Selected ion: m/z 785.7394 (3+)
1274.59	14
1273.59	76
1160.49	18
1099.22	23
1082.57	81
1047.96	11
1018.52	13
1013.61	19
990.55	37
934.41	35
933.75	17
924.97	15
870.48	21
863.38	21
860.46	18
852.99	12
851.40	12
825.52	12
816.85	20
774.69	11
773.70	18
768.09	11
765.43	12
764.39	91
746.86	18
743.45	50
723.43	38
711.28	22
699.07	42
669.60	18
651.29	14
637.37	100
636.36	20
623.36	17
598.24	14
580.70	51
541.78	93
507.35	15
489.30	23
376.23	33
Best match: [+42.0106]-AFPHRPDAPELPDFSM[+15.9949]LK[+229.1629], 99%
Modifications: acetylation on the N-terminus, oxidation on M16 and a TMT 6/10/11-plex tag on K18
Monoisotopic mass: 2354.1932 Da
Error: +1.3 ppm
Intensity explained: 79%
Cleavages seen: 11 of 17
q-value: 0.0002
Protein match: Vacuolar protein sorting-associated protein 33B (VPS33B, Q9H267)
Location: 2-19
Neutral mass: 2354.196 Da
Order not fixed by the main ion series: A1-F2, P3-R5, P6-D7, P9-E10, P12-D13
Annotation:
376.23: y1
489.30: y2
507.35: b9-H2O 2+
541.78: y7 2+
580.70: b10 2+
598.24: y8 2+
636.36: y3
637.37: b11 2+
651.29: b5
699.07: y16 3+
711.28: y10 2+
723.43: y4
743.45: b13 2+
746.86: y11 2+
816.85: b14 2+
851.40: b15-H2O 2+
852.99: y13 2+
860.46: b15 2+
863.38: b7
870.48: y5
924.97: b16-H2O 2+
933.75: b16 2+
934.41: b8
990.55: b17 2+
1047.96: y16 2+
1082.57: y7
1160.49: b10
1273.59: b11
1274.59: b11 M+1

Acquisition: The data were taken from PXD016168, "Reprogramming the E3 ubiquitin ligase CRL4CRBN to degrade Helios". Taxon: Homo sapiens. The sample: run type: fraction series; strain: Jurkat; material: cells; health: T-cell acute lymphoblastic leukemia cell line; time: 4 hours; tmt channels: vehicle (DMSO) x3, ALV1 1 µM, ALV2 1 µM; fraction: 1. The proteins were cleaved with trypsin. Instrument and fragmentation method: Orbitrap Fusion Lumos, CID. Fragment m/z values are accurate only to about 0.5.